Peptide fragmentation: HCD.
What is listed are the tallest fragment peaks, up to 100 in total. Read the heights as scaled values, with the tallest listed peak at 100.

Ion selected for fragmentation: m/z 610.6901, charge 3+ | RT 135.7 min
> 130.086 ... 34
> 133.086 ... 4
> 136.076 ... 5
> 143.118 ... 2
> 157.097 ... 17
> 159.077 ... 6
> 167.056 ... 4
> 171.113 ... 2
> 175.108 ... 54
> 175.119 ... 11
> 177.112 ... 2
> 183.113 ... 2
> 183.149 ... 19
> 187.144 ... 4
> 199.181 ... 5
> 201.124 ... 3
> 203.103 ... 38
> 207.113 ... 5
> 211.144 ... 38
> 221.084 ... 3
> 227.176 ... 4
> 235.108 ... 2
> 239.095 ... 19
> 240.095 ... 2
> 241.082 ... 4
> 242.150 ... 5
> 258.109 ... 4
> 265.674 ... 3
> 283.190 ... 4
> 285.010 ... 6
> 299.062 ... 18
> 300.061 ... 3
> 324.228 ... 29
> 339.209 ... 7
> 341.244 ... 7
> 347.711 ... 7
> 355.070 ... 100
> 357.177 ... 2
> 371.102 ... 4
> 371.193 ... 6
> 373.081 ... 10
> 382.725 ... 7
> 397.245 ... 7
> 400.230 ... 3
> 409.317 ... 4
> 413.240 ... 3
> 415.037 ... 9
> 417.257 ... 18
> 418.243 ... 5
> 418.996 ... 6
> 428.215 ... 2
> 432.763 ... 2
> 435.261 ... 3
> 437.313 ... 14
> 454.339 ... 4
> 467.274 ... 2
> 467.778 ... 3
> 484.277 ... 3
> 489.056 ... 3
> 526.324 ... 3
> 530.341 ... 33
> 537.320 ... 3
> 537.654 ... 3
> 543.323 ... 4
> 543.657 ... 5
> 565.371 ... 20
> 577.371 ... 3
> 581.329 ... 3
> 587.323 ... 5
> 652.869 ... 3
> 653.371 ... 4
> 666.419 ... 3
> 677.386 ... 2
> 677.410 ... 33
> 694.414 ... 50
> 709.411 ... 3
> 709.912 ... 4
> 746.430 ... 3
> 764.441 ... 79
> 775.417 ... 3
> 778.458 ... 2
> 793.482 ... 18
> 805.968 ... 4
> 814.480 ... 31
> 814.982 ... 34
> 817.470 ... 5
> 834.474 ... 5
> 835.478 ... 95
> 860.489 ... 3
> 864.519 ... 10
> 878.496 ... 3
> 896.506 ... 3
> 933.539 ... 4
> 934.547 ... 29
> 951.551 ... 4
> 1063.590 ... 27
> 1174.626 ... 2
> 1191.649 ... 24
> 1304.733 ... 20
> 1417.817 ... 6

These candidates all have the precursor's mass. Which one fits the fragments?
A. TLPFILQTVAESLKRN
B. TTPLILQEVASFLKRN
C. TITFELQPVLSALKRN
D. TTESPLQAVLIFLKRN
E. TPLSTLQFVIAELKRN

B - TTPLILQEVASFLKRN. How many b and y ions match? 4 for A, 22 for B, 3 for C, 7 for D and 3 for E.

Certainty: 0.99
Fragment assignments:
- int VA-CO, 143.118
- int AS, 159.077
- int VA, 171.113
- a2, 175.108
- int PL-CO, 183.149
- int LI-CO, 199.181
- b2, 203.103
- int SF-CO, 207.113
- int PL, 211.144
- int LI, 227.176
- int SF, 235.108
- int LQ, 242.150
- int QE, 258.109
- y4(2+), 265.674
- int PLI, 324.228
- y5(2+), 339.209
- int QEV, 357.177
- int LQE, 371.193
- y6(2+), 382.725
- y3-NH3, 400.230
- b4, 413.240
- y3, 417.257
- y7(2+), 418.243
- int QEVA, 428.215
- int PLIL, 437.313
- y8(2+), 467.778
- int ILQE, 484.277
- b5, 526.324
- y4, 530.341
- y14(3+), 543.323
- y14(3+) iso1, 543.657
- int PLILQ, 565.371
- y10-H2O(2+), 587.323
- y11(2+), 652.869
- y11(2+) iso1, 653.371
- y5, 677.410
- int PLILQE, 694.414
- y12(2+), 709.411
- y12(2+) iso1, 709.912
- y6-H2O, 746.430
- y6, 764.441
- y14-NH3(2+), 805.968
- y14(2+), 814.480
- y14(2+) iso1, 814.982
- y7-H2O, 817.470
- y7, 835.478
- b8-H2O, 878.496
- b8, 896.506
- y8, 934.547
- y9, 1063.590
- y10-NH3, 1174.626
- y10, 1191.649
- y11, 1304.733
- y12, 1417.817